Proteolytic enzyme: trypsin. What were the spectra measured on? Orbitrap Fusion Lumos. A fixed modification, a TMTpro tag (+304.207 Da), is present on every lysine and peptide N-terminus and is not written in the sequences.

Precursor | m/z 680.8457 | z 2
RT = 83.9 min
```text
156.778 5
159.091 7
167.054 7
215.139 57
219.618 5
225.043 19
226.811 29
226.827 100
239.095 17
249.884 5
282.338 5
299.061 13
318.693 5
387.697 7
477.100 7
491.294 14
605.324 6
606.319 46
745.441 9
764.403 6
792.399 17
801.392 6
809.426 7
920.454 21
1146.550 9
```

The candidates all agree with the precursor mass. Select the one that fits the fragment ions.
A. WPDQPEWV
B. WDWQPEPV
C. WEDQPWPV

WDWQPEPV, choice B. Matched b and y ions by option: 1 for A, 6 for B and 3 for C.

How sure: 0.99
Peak labels: y2 +PV = 215.139 | b1 +W = 491.294 | b2 +D = 606.319 | b3 +W = 792.399 | b4 +Q = 920.454 | b6 +PE = 1146.550 | a3 = 764.403 | imm. W = 159.091